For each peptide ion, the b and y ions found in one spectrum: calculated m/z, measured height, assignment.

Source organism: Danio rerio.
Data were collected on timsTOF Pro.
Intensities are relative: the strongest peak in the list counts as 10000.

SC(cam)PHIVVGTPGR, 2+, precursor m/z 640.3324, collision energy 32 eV
685.399 (10000) y7
487.262 (8638) y5
798.483 (8311) y8
482.182 (7207) b4
586.331 (6289) y6
595.266 (5073) b5
430.241 (4558) y4
935.542 (3162) y9
694.334 (2316) b6
329.193 (2169) y3
1048.524 (1912) b10
248.070 (1765) b2
232.140 (1508) y2
345.123 (1066) b3
1032.595 (809) y10
793.403 (698) b7
850.424 (698) b8

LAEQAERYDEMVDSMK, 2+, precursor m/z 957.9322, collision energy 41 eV
365.185 (10000) y3
480.212 (8481) y4
642.309 (7344) b6
961.474 (6455) b8
442.230 (6328) b4
710.321 (5947) y6
579.281 (5698) y5
1435.652 (4937) b12
278.153 (3291) y2
798.410 (3164) b7
839.364 (2659) y7
1117.454 (2659) y9
1336.584 (2659) b11
1550.679 (2659) b13
1205.543 (2405) b10
1076.501 (1898) b9
954.391 (1772) y8
314.171 (1140) b3

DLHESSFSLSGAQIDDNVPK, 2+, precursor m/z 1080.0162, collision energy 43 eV
457.277 (10000) y4
495.220 (6792) b4
343.234 (6543) y3
903.384 (5679) b8
1143.564 (5308) y11
582.252 (4443) b5
800.415 (4443) y7
928.473 (4075) y8
1056.532 (4075) y10
687.331 (3828) y6
1343.680 (3828) y13
572.304 (3457) y5
366.177 (3333) b3
816.352 (3333) b7
1490.749 (3210) y14
1016.468 (3086) b9
669.284 (2964) b6
1256.648 (2593) y12
1103.500 (1482) b10
244.166 (1111) y2
1359.618 (1111) b13

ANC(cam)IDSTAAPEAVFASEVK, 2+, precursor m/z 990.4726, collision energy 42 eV
680.361 (10000) y6
1076.562 (9644) y10
904.383 (6963) b9
346.118 (6431) b3
833.346 (6338) b8
462.256 (5537) y4
574.229 (5269) b5
1147.599 (4910) y11
779.430 (4644) y7
375.224 (4375) y3
459.202 (4375) b4
1001.436 (4106) b10
661.261 (3750) b6
533.293 (3660) y5
762.309 (2678) b7
979.509 (2322) y9
1218.636 (2053) y12
1319.684 (982) y13
850.467 (893) y8
1300.584 (804) b13
1521.743 (804) y15

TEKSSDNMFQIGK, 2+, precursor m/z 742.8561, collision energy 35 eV
723.386 (10000) y6
446.225 (8154) b4
837.429 (7690) y7
1168.494 (6309) b10
952.456 (6001) y8
317.218 (5693) y3
648.284 (5386) b6
1126.520 (5229) y10
204.134 (4460) y2
359.193 (4460) b3
1254.615 (3999) y11
445.277 (3691) y4
1039.488 (3691) y9
762.326 (3538) b7
893.367 (3538) b8
533.257 (1692) b5
592.345 (1692) y5
231.098 (1538) b2
1040.435 (1384) b9

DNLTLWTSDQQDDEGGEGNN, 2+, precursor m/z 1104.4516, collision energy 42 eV
433.168 (10000) y4
547.211 (9395) y6
490.189 (7881) y5
931.452 (6060) b8
247.104 (5454) y2
743.372 (5049) b6
676.253 (4949) y7
343.161 (4546) b3
304.125 (4443) y3
557.293 (3333) b5
1651.610 (3232) y15
230.077 (3030) b2
844.420 (3030) b7
1034.366 (2627) y10
1046.479 (2323) b9
444.209 (2222) b4
1277.451 (2122) y12
1465.531 (2020) y14
791.280 (1919) y8
906.307 (1919) y9
1174.537 (1010) b10
1162.424 (909) y11

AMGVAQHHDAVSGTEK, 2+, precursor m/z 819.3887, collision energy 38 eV
434.225 (10000) y4
620.325 (9766) y6
359.175 (5293) b4
430.212 (5059) b5
806.389 (4824) y8
521.257 (4470) y5
691.362 (4353) y7
558.270 (4119) b6
943.448 (3999) y9
947.415 (3765) b9
832.388 (2825) b8
1279.603 (2825) y12
1018.452 (2588) b10
1208.565 (2354) y11
1080.507 (1882) y10
695.329 (1294) b7
1204.553 (1177) b12
377.203 (1059) y3
1117.521 (1059) b11

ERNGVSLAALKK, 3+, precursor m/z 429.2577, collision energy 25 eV
457.215 (10000) b4
459.329 (6802) y4
643.450 (6323) y6
530.366 (5552) y5
556.284 (5366) b5
400.194 (5146) b3
643.316 (4890) b6
275.208 (3860) y2
730.482 (2537) y7
322.229 (2463) y6^2
388.292 (2059) y3
322.162 (2021) b6^2
286.151 (1912) b2
414.222 (1765) b8^2
756.400 (1617) b7
827.437 (735) b8
230.168 (404) y4^2
898.474 (368) b9